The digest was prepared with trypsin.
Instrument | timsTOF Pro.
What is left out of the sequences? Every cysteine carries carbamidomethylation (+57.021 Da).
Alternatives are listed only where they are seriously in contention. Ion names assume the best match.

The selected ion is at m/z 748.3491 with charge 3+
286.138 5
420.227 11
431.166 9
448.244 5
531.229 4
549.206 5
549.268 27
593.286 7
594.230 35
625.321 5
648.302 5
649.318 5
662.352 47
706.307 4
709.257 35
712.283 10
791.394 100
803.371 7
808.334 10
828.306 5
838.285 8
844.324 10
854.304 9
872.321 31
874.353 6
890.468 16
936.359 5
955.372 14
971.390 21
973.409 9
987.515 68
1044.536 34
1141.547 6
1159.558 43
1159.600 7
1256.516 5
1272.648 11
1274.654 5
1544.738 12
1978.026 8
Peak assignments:
420.227: y3
549.268: y4
662.352: y5
791.394: y6
890.468: y7
987.515: y8
1044.536: y9
1159.558: y10
1272.648: y11
594.230: b5
709.257: b6
872.321: b7
971.390: b8
1256.516: b11
1141.547: y10-H2O
854.304: b7-H2O
844.324: a7
286.138: int LDG
431.166: int GCNV
Proposed sequence: YGCNVDYVLDGPVEIECLK
Assignment confidence: near certain
Modifications: only the fixed ones
Molecular formula: C98H151N23O33S2
Matched intensity: 78%
Observed mass: 2242.025 Da
Order not fixed by the main ion series: Y1-V5, C17-K19